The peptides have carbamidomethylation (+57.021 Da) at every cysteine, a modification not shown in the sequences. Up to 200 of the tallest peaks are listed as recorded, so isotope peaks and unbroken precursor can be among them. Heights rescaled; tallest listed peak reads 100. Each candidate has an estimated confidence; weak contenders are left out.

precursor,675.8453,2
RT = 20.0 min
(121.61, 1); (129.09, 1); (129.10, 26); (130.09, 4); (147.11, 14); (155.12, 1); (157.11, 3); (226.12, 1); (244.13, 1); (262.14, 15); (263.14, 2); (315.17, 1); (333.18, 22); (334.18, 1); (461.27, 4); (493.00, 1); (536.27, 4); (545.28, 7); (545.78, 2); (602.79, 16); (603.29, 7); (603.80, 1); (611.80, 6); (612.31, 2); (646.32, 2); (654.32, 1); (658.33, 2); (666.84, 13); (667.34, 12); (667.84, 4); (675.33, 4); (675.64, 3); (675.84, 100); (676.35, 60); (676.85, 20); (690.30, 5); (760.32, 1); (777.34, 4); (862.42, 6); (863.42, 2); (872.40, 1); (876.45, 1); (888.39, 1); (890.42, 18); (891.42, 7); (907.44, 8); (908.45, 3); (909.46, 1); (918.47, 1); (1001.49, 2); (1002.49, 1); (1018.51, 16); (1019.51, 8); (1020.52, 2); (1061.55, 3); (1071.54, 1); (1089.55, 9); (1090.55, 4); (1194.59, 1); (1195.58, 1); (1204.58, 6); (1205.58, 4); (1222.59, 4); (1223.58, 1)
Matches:
1. RPCFESLKADK (0.99)
Mods: only the fixed ones
Chemical formula: C58H95N17O18S
Precursor error: -0.1 ppm
Explained intensity: 88%
Bond coverage: 7 of 10
Residues whose order the peaks leave open: P2-E5
Peaks accounted for:
147.11  y1 +K
262.14  y2 +D
333.18  y3 +A
461.27  y4 +K
1194.59  y10
690.30  b5
777.34  b6 +S
890.42  b7 +L
1018.51  b8 +K
1089.55  b9 +A
545.28  b9 2+
1204.58  b10 +D
602.79  b10 2+
129.10  y1-H2O
130.09  y1-NH3
244.13  y2-H2O
315.17  y3-H2O
872.40  b7-H2O
1001.49  b8-NH3
1071.54  b9-H2O
536.27  b9-H2O 2+
1061.55  a9
666.84  parent-H2O 2+
675.84  parent 2+
263.14  y2 isotope
334.18  y3 isotope
545.78  b9 2+ isotope
603.29  b10 2+ isotope
603.80  b10 2+ 2nd isotope
667.34  parent-H2O 2+ isotope
667.84  parent-H2O 2+ 2nd isotope
676.35  parent 2+ isotope
676.85  parent 2+ 2nd isotope
891.42  b7 isotope
1002.49  b8-NH3 isotope
1019.51  b8 isotope
1020.52  b8 2nd isotope
1090.55  b9 isotope
1205.58  b10 isotope

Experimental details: Sample origin: Homo sapiens. Experimental condition: material: depleted plasma; time: baseline; treatment: none (pre-treatment); clinical group: axial spondyloarthritis, responder. The proteins had been digested by trypsin. The instrument in this experiment was Q Exactive HF.